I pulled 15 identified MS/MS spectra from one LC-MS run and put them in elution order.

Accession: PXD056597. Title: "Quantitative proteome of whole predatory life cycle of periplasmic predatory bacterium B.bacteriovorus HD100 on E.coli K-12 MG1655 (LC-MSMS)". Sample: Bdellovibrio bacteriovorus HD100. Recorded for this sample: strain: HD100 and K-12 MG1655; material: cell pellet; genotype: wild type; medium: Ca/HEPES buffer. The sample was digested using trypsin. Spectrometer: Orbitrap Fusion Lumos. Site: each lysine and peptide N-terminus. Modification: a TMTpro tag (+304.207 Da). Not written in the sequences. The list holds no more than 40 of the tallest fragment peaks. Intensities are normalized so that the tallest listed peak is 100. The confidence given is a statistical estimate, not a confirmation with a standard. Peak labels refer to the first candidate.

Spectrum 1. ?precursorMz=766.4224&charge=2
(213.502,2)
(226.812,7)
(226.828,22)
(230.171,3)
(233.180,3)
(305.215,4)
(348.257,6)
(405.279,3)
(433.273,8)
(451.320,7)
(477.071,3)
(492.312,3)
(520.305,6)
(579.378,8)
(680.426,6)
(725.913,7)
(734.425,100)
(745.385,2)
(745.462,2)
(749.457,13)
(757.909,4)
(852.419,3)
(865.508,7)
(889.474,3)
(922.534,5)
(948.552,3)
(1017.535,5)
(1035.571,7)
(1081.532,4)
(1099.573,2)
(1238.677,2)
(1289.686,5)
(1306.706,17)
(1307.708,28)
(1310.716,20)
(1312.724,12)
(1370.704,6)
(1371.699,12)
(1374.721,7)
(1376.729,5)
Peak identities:
intact tag: 305.215
a1: 405.279
b1: 433.273
y1: 451.320
a2: 492.312
b2: 520.305
y2: 579.378
y3: 680.426
prec-CH4SO^2: 734.425
prec-NH3^2: 757.909
b5: 852.419
y5: 865.508
b6-CH4SO: 889.474
b7-CH4SO: 1017.535
y7-CH4SO: 1035.571
b7: 1081.532
y7: 1099.573
Best match: QSM(+15.99)GQTQK [99%]

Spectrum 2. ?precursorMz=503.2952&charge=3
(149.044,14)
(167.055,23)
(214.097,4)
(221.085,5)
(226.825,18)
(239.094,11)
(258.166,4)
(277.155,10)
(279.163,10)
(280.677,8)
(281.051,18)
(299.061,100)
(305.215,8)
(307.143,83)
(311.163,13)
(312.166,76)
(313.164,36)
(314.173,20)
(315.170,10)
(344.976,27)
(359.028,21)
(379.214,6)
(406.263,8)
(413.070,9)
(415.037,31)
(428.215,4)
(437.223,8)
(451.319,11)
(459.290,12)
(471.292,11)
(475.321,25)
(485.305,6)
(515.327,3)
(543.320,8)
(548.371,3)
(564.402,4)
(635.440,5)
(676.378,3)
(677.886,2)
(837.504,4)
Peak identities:
intact tag: 305.215
b1: 406.263
b5-H2O^2: 428.215
b5^2: 437.223
y1: 451.319
a2: 515.327
b2: 543.320
y2: 564.402
y3: 635.440
y5: 837.504
Best match: THQSDALK [90%]

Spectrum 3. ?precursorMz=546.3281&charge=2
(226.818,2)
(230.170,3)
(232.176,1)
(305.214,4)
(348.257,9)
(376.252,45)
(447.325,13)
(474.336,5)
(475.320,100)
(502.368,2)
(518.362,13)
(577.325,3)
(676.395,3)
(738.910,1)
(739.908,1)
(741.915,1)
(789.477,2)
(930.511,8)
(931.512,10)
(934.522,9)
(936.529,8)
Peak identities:
intact tag: 305.214
b3: 577.325
b4: 676.395
b5: 789.477
Best match: SANVLQR [90%]

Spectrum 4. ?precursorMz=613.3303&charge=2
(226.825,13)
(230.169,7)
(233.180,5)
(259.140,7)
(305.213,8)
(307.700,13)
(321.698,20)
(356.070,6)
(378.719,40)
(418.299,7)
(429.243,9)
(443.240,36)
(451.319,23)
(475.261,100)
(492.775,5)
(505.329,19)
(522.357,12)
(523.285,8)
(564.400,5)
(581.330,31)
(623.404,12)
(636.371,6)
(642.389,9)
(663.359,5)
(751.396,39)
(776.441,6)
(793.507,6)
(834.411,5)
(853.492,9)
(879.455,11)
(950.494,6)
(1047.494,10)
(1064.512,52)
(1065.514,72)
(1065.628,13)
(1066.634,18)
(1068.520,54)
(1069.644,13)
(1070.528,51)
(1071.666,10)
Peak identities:
y2-NH3: 259.140
intact tag: 305.213
y5: 475.261
b2: 523.285
b3: 636.371
b4: 751.396
y8: 834.411
b6: 879.455
b7: 950.494
Best match: SMIDAGATR [95%]

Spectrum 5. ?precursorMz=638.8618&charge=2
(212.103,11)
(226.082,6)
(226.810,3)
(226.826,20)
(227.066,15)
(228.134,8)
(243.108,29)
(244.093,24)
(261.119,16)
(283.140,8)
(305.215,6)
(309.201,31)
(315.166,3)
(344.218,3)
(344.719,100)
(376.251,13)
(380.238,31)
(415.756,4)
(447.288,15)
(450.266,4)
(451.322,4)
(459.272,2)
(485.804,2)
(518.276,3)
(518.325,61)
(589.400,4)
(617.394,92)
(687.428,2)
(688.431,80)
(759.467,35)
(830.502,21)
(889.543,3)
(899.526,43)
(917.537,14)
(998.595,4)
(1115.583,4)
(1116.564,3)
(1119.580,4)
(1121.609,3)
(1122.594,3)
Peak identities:
VQ internal: 228.134
y2-H2O: 243.108
y2-NH3: 244.093
y2: 261.119
intact tag: 305.215
SVQ internal: 315.166
b1: 376.251
b2: 447.288
b3: 518.325
a4: 589.400
b4: 617.394
b5: 688.431
b6: 759.467
b7: 830.502
a8: 889.543
b8-H2O: 899.526
b8: 917.537
b9-H2O: 998.595
Best match: AAAVAAASVQN [99%]

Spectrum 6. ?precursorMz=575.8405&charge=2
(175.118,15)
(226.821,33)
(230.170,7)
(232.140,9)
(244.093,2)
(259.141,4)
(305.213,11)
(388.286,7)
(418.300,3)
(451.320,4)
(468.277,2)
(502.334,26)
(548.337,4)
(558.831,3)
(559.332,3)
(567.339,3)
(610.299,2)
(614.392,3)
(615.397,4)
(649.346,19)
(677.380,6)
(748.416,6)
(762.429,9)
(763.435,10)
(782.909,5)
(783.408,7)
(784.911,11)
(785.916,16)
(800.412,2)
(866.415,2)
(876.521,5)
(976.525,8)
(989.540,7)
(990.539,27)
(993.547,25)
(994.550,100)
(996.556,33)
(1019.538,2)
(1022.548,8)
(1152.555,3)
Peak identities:
y1: 175.118
y2-NH3: 259.141
intact tag: 305.213
y4: 502.334
prec-NH3^2: 567.339
b3: 649.346
b4: 762.429
Best match: TQDLLTR [85%]

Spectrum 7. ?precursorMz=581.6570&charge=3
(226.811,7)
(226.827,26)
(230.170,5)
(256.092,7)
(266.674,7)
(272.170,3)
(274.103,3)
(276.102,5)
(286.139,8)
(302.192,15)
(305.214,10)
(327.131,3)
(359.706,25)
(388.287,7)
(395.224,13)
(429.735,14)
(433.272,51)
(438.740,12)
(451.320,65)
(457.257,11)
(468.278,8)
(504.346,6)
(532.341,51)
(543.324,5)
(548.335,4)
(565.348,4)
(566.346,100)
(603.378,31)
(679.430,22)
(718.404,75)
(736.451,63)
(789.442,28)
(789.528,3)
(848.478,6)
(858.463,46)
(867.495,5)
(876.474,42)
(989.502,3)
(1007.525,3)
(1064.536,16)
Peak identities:
DAS-H2O internal: 256.092
DAS internal: 274.103
SMG internal: 276.102
VAD internal: 286.139
intact tag: 305.214
b1: 433.272
y1: 451.320
a2: 504.346
b2: 532.341
y2-H2O: 548.335
y2: 566.346
b3: 603.378
y3: 679.430
b4: 718.404
y4: 736.451
b5: 789.442
a6: 848.478
b6-H2O: 858.463
y5: 867.495
b6: 876.474
b7-H2O: 989.502
b8: 1064.536
Best match: QVADASMGLDK [99%]

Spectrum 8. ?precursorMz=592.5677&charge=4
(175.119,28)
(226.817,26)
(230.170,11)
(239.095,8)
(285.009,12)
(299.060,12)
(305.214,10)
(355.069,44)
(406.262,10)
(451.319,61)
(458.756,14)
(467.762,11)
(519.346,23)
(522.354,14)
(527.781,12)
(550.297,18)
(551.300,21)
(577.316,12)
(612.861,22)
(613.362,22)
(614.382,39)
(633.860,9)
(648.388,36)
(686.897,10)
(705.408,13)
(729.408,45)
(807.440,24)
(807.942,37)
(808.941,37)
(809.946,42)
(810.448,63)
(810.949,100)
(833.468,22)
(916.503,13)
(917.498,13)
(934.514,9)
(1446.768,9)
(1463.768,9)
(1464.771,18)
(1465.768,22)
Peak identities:
intact tag: 305.214
y1: 451.319
y2: 522.354
b8^2: 527.781
b9^2: 577.316
b10^2: 633.860
b7: 917.498
Best match: INDGAAAHVLM(+15.99)SESEAK [90%]

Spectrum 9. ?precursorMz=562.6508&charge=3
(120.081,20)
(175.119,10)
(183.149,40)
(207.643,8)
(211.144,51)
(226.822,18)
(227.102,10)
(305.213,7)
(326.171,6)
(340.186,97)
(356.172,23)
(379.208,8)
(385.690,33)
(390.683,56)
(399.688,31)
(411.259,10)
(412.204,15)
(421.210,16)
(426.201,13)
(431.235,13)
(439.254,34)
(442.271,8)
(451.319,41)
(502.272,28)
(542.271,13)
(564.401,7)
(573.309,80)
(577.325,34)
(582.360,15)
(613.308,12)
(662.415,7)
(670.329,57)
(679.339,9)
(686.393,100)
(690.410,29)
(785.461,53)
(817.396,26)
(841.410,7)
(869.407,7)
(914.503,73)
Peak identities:
intact tag: 305.213
y1: 451.319
b3: 577.325
y2: 582.360
a4: 662.415
b4: 690.410
Best match: SQGLIDGEMK [90%]

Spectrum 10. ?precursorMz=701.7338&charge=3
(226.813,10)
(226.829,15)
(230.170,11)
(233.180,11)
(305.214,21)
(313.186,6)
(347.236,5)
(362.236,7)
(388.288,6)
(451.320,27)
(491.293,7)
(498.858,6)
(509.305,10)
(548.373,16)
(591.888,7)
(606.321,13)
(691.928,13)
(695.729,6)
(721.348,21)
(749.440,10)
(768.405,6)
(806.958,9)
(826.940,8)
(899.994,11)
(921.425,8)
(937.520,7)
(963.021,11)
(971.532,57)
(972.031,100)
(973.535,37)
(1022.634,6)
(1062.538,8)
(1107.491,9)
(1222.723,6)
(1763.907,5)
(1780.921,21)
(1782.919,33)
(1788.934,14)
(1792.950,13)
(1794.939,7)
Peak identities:
intact tag: 305.214
y1: 451.320
b1: 491.293
y3^2: 498.858
y5^2: 591.888
b2: 606.321
y7^2: 691.928
prec-H2O^3: 695.729
b3: 721.348
y8^2: 749.440
y9^2: 806.958
b9^2: 826.940
b5: 921.425
b7: 1107.491
Best match: WDDAEGELKK [99%]

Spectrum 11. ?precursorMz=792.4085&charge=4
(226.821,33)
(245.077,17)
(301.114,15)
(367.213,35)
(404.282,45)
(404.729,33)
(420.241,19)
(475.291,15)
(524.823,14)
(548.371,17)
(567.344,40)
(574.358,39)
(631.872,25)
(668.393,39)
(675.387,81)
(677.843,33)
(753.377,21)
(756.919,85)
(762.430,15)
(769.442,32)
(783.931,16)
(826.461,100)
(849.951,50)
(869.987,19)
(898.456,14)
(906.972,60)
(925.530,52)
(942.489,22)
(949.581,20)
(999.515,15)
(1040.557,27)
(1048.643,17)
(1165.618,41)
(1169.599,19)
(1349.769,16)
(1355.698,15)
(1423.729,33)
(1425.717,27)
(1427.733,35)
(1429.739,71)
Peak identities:
DE internal: 245.077
AND internal: 301.114
b1: 404.282
y6^2: 475.291
y7^2: 524.823
y2: 548.371
b2: 567.344
y8^2: 574.358
y9^2: 631.872
b3: 668.393
y10^2: 675.387
y11^2: 756.919
b4: 769.442
y12-NH3^2: 783.931
b5: 826.461
y13^2: 849.951
y14-NH3^2: 898.456
y14^2: 906.972
b6: 925.530
y15^2: 942.489
y6: 949.581
y16^2: 999.515
b7: 1040.557
y7: 1048.643
b8: 1169.599
y10: 1349.769
Best match: VYTTGVDENANDAYSDVVSGTRPK [99%]

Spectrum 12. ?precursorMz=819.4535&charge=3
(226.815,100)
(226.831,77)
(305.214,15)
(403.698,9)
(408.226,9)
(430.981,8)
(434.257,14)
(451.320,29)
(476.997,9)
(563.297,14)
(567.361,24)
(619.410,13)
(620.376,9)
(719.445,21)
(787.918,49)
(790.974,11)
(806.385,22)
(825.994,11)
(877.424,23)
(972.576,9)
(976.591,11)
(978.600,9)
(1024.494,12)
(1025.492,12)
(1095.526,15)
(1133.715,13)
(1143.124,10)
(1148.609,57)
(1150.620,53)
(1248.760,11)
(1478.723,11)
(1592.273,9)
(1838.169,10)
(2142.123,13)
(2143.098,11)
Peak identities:
intact tag: 305.214
b1: 434.257
y1: 451.320
b2: 563.297
y4^2: 567.361
b4: 806.385
y9^2: 825.994
b5: 877.424
b6: 1024.494
b6 13C: 1025.492
b7: 1095.526
y4: 1133.715
Best match: EEQDAFAIDSYKK [99%]

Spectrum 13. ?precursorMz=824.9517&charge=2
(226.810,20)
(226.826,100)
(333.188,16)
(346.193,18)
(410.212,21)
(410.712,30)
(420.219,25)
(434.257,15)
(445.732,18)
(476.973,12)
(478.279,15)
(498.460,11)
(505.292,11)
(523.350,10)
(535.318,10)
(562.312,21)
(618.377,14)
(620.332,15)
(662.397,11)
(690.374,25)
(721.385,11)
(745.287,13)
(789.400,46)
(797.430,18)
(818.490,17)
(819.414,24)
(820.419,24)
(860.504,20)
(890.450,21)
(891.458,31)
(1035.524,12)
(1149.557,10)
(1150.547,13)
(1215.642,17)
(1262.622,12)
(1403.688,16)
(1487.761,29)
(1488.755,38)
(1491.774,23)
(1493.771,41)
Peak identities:
b1: 434.257
b2: 505.292
b3: 618.377
y7: 789.400
b5: 860.504
y11: 1215.642
Best match: EALLEPQNAGFR [90%]
Probable co-eluting peptide: EGAQEALGM(+15.99)LDNAQTSISGTR [z=3] - y3 333.188, y4 420.219, b3 562.312, y6 620.332, b4 690.374, y7 721.385, b5 819.414, b6 890.450

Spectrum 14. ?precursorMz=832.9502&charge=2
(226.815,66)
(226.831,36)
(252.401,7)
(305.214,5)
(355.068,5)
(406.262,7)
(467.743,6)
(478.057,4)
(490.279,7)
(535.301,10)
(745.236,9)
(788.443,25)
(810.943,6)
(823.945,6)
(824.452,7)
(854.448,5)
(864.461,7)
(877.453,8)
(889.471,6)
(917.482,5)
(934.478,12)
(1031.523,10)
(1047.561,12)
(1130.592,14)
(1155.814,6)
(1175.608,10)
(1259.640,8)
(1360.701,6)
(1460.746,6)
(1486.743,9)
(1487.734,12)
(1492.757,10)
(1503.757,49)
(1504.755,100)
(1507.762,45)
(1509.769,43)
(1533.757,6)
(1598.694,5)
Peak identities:
intact tag: 305.214
b1: 406.262
y4: 490.279
b2: 535.301
y7: 788.443
prec-H2O^2: 823.945
prec-H2O^2 13C: 824.452
b5: 877.453
y8: 917.482
b6: 934.478
y9: 1031.523
b7: 1047.561
y10: 1130.592
b8: 1175.608
y11: 1259.640
Best match: TEVNEGLQMLAR [99%]

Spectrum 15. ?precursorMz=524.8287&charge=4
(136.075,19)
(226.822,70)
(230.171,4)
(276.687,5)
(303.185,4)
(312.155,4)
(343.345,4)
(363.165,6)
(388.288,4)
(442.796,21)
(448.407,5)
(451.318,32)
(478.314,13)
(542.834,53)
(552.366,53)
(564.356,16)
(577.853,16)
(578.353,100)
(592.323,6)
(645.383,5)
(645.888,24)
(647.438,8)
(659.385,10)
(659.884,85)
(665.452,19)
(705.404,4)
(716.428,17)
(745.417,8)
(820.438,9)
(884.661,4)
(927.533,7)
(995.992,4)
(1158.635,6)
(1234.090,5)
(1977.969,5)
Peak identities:
imm(Y): 136.075
y2^2: 276.687
b2^2: 442.796
y1: 451.318
b3^2: 478.314
b4^2: 542.834
y2: 552.366
b5^2: 578.353
y3-H2O: 647.438
b6^2: 659.884
y3: 665.452
b7^2: 716.428
Best match: FKAEAYILTK [99%]